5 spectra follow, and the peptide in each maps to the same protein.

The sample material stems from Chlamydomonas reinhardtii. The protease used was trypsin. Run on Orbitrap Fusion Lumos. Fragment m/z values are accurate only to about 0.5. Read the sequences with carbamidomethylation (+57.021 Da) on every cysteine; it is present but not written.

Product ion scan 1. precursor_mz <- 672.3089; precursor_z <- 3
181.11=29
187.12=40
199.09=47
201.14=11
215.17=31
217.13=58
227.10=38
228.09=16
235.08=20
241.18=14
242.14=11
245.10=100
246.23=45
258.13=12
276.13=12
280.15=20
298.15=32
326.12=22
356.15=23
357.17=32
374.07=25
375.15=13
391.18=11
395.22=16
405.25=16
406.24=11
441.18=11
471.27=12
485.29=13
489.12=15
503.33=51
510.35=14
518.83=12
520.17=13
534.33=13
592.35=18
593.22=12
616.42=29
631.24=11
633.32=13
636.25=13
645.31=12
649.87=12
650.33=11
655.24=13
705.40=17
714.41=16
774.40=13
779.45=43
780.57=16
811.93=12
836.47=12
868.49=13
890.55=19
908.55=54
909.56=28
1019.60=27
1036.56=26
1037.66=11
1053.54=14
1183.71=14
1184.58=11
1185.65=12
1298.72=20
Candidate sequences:
1. EDVDEEDFQEYLKEVK, firm
Ions assigned:
* 246.23 = y2
* 503.33 = y4
* 616.42 = y5
* 779.45 = y6
* 908.55 = y7
* 1036.56 = y8
* 518.83 = y8++
* 1183.71 = y9
* 592.35 = y9++
* 1298.72 = y10
* 649.87 = y10++
* 714.41 = y11++
* 836.47 = y13++
* 245.10 = b2
* 485.29 = y4-H2O
* 890.55 = y7-H2O
* 1019.60 = y8-NH3
* 705.40 = y11-H2O++
* 227.10 = b2-H2O
* 326.12 = b3-H2O
* 441.18 = b4-H2O
* 811.93 = b13-H2O++
* 217.13 = a2
* 780.57 = y6 M+1
* 909.56 = y7 M+1
* 1037.66 = y8 M+1
* 1184.58 = y9 M+1

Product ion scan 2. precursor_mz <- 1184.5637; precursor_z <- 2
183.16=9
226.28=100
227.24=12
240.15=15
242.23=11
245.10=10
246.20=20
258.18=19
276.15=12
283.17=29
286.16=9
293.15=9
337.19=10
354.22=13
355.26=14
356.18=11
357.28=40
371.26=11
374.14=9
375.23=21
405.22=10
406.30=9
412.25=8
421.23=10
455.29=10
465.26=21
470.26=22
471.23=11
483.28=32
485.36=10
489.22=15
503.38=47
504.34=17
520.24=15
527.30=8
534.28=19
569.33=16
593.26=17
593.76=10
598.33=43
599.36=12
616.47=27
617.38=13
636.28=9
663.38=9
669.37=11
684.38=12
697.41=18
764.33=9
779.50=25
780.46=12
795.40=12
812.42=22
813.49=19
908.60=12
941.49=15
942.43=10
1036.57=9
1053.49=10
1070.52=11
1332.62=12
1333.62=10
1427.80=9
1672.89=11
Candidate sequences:
1. AGPKEDVDEEDFQEYLKEVK, firm
Ions assigned:
* 246.20 = y2
* 375.23 = y3
* 503.38 = y4
* 616.47 = y5
* 779.50 = y6
* 908.60 = y7
* 1036.57 = y8
* 1427.80 = y11
* 226.28 = b3
* 354.22 = b4
* 483.28 = b5
* 598.33 = b6
* 697.41 = b7
* 812.42 = b8
* 941.49 = b9
* 1070.52 = b10
* 593.26 = b11++
* 1332.62 = b12
* 357.28 = y3-H2O
* 485.36 = y4-H2O
* 337.19 = b4-NH3
* 465.26 = b5-H2O
* 795.40 = b8-NH3
* 1053.49 = b10-NH3
* 455.29 = a5
* 669.37 = a7
* 504.34 = y4 M+1
* 599.36 = b6 M+1
* 617.38 = y5 M+1
* 780.46 = y6 M+1
* 942.43 = b9 M+1
* 1333.62 = b12 M+1

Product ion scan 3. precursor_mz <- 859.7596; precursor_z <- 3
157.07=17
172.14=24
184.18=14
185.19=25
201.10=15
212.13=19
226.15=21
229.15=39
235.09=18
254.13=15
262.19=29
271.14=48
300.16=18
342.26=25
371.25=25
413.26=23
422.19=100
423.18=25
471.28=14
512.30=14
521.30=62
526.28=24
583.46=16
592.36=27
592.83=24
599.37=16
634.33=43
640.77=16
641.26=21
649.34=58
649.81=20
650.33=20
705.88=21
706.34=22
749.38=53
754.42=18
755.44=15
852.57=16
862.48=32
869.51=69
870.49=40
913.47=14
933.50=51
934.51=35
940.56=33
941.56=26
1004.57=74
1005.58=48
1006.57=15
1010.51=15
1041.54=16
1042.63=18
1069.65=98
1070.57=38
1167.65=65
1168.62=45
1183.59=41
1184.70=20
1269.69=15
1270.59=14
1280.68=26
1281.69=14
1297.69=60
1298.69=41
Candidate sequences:
1. NGVVRVEDAENNLYAAIDLVCDK, firm
Ions assigned:
* 262.19 = y2
* 422.19 = y3
* 521.30 = y4
* 634.33 = y5
* 749.38 = y6
* 862.48 = y7
* 933.50 = y8
* 1004.57 = y9
* 1167.65 = y10
* 1280.68 = y11
* 172.14 = b2
* 271.14 = b3
* 526.28 = b5
* 754.42 = b7
* 869.51 = b8
* 940.56 = b9
* 1069.65 = b10
* 1183.59 = b11
* 592.36 = b11++
* 1297.69 = b12
* 649.34 = b12++
* 706.34 = b13++
* 254.13 = b3-NH3
* 583.46 = b11-H2O++
* 342.26 = a4
* 1041.54 = a10
* 423.18 = y3 M+1
* 870.49 = b8 M+1
* 934.51 = y8 M+1
* 1005.58 = y9 M+1
* 1070.57 = b10 M+1
* 1168.62 = y10 M+1
* 1184.70 = b11 M+1
* 1281.69 = y11 M+1
* 1298.69 = b12 M+1

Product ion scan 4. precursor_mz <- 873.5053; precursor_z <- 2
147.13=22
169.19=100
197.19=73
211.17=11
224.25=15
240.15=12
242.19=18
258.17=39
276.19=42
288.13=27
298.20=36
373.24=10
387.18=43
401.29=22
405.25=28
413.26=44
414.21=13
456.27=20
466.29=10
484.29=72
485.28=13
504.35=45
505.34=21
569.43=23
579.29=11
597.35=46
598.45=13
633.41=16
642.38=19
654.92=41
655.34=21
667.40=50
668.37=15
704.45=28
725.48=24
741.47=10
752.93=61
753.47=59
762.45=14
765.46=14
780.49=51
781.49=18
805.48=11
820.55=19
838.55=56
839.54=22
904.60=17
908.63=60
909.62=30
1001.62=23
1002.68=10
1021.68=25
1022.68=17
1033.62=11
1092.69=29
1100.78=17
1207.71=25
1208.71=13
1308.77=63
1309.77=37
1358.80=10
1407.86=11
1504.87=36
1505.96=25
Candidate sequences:
1. KLPVTDAIKLYVEEK, firm
Ions assigned:
* 147.13 = y1
* 276.19 = y2
* 405.25 = y3
* 504.35 = y4
* 667.40 = y5
* 780.49 = y6
* 908.63 = y7
* 1021.68 = y8
* 1092.69 = y9
* 1207.71 = y10
* 1308.77 = y11
* 654.92 = y11++
* 1407.86 = y12
* 704.45 = y12++
* 1504.87 = y13
* 752.93 = y13++
* 242.19 = b2
* 725.48 = b7
* 838.55 = b8
* 258.17 = y2-H2O
* 762.45 = y6-H2O
* 224.25 = b2-H2O
* 820.55 = b8-H2O
* 668.37 = y5 M+1
* 781.49 = y6 M+1
* 839.54 = b8 M+1
* 909.62 = y7 M+1
* 1022.68 = y8 M+1
* 1208.71 = y10 M+1
* 1309.77 = y11 M+1
* 1505.96 = y13 M+1

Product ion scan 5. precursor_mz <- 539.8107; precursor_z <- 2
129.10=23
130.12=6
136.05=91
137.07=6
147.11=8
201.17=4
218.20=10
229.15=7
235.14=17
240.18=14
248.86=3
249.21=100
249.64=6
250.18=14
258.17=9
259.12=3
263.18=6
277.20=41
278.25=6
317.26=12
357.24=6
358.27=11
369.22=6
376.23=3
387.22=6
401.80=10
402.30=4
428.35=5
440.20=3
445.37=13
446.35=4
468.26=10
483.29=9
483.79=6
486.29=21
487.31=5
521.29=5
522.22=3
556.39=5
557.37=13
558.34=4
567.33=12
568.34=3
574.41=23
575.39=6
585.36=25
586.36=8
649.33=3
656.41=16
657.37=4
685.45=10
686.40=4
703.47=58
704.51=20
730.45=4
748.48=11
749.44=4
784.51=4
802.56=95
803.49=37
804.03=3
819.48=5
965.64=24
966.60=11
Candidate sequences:
1. LYVEEKVAK, firm
Ions assigned:
* 147.11 = y1
* 218.20 = y2
* 317.26 = y3
* 445.37 = y4
* 574.41 = y5
* 703.47 = y6
* 802.56 = y7
* 401.80 = y7++
* 965.64 = y8
* 483.29 = y8++
* 277.20 = b2
* 376.23 = b3
* 129.10 = y1-H2O
* 201.17 = y2-NH3
* 428.35 = y4-NH3
* 556.39 = y5-H2O
* 557.37 = y5-NH3
* 685.45 = y6-H2O
* 784.51 = y7-H2O
* 358.27 = b3-H2O
* 249.21 = a2
* 136.05 = imm(Y)
* 446.35 = y4 M+1
* 558.34 = y5-NH3 M+1
* 575.39 = y5 M+1
* 704.51 = y6 M+1
* 803.49 = y7 M+1
* 966.60 = y8 M+1

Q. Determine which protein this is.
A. Sigma 54 modulation/S30EA ribosomal protein C-terminal domain-containing protein (CHLRE_05g237450v5, A0A2K3DSW0).

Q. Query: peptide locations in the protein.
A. KLPVTDAIKLYVEEK (78-92), LYVEEKVAK (87-95), NGVVRVEDAENNLYAAIDLVCDK (137-159), AGPKEDVDEEDFQEYLKEVK (181-200), EDVDEEDFQEYLKEVK (185-200).

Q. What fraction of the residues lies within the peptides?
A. Coverage by residue: 61 of 285 (21%).